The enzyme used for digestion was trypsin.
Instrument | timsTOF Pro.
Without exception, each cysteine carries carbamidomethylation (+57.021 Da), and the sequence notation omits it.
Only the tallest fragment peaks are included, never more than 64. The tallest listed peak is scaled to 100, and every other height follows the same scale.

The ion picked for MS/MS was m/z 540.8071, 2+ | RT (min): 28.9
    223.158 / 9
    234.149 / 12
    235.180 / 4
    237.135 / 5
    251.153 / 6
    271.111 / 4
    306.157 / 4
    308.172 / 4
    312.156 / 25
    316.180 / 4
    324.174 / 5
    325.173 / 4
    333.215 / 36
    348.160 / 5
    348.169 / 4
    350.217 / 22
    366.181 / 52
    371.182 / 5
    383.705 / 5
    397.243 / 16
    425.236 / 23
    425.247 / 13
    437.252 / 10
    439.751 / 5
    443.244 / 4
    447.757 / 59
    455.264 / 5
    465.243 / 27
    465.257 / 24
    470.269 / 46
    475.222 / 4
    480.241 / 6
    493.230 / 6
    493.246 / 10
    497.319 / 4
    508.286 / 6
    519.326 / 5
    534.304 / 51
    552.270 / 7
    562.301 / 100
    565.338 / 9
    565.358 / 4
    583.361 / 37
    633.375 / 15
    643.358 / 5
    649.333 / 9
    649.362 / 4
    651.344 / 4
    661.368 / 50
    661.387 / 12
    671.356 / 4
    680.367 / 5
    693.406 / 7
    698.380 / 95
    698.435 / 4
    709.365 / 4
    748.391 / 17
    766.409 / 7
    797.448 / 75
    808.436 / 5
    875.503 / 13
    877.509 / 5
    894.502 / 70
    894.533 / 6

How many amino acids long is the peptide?
Its length is 10 residues.

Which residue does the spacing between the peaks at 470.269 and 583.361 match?
The interval measures 113.092 and matches leucine or isoleucine (L/I), residue mass 113.084.

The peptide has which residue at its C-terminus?
Lysine, symbol K.

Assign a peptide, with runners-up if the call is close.
SVPVDIHVSK 0.99

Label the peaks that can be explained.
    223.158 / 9 unknown
    234.149 / 12 y2
    235.180 / 4 unknown
    237.135 / 5 int. HV
    251.153 / 6 unknown
    271.111 / 4 unknown
    306.157 / 4 unknown
    308.172 / 4 unknown
    312.156 / 25 int. PVD
    316.180 / 4 unknown
    324.174 / 5 unknown
    325.173 / 4 unknown
    333.215 / 36 y3
    348.160 / 5 unknown
    348.169 / 4 unknown
    350.217 / 22 int. IHV
    366.181 / 52 unknown
    371.182 / 5 unknown
    383.705 / 5 unknown
    397.243 / 16 unknown
    425.236 / 23 int. PVDI
    425.247 / 13 unknown
    437.252 / 10 int. IHVS
    439.751 / 5 unknown
    443.244 / 4 unknown
    447.757 / 59 y8^2
    455.264 / 5 unknown
    465.243 / 27 int. VDIH
    465.257 / 24 unknown
    470.269 / 46 y4
    475.222 / 4 unknown
    480.241 / 6 b5-18
    493.230 / 6 unknown
    493.246 / 10 unknown
    497.319 / 4 unknown
    508.286 / 6 unknown
    519.326 / 5 unknown
    534.304 / 51 unknown
    552.270 / 7 unknown
    562.301 / 100 unknown
    565.338 / 9 y5-18
    565.358 / 4 unknown
    583.361 / 37 y5
    633.375 / 15 unknown
    643.358 / 5 unknown
    649.333 / 9 unknown
    649.362 / 4 unknown
    651.344 / 4 unknown
    661.368 / 50 int. PVDIHV
    661.387 / 12 unknown
    671.356 / 4 unknown
    680.367 / 5 y6-18
    693.406 / 7 unknown
    698.380 / 95 y6
    698.435 / 4 unknown
    709.365 / 4 unknown
    748.391 / 17 b7
    766.409 / 7 unknown
    797.448 / 75 y7
    808.436 / 5 unknown
    875.503 / 13 unknown
    877.509 / 5 unknown
    894.502 / 70 y8
    894.533 / 6 unknown